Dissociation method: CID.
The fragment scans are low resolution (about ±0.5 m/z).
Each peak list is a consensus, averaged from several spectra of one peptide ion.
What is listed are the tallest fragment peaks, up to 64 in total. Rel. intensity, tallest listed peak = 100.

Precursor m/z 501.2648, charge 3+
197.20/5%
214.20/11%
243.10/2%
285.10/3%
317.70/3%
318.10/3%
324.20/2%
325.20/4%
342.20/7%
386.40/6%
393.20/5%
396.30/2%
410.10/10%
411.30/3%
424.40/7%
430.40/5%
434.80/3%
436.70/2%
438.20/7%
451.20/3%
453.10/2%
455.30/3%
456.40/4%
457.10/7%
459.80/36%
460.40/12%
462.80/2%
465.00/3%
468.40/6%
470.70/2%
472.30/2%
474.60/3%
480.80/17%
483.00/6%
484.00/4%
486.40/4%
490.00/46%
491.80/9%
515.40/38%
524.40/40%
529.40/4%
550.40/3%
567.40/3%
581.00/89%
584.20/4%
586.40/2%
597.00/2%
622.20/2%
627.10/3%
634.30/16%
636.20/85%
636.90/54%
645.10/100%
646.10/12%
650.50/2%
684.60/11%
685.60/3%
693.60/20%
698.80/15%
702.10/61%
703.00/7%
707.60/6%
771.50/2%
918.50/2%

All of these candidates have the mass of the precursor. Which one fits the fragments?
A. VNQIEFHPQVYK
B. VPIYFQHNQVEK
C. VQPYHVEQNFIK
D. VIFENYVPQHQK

Answer A: VNQIEFHPQVYK. The number of matched b and y ions is 17 for A, 4 for B, 3 for C and 3 for D.

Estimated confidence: 99%
Annotated peaks:
  634.30 y5
  771.50 y6
  386.40 y6++
  918.50 y7
  459.80 y7++
  524.40 y8++
  581.00 y9++
  645.10 y10++
  702.10 y11++
  214.20 b2
  342.20 b3
  455.30 b4
  584.20 b5
  434.80 b7++
  597.00 b10++
  515.40 y8-H2O++
  324.20 b3-H2O
  325.20 b3-NH3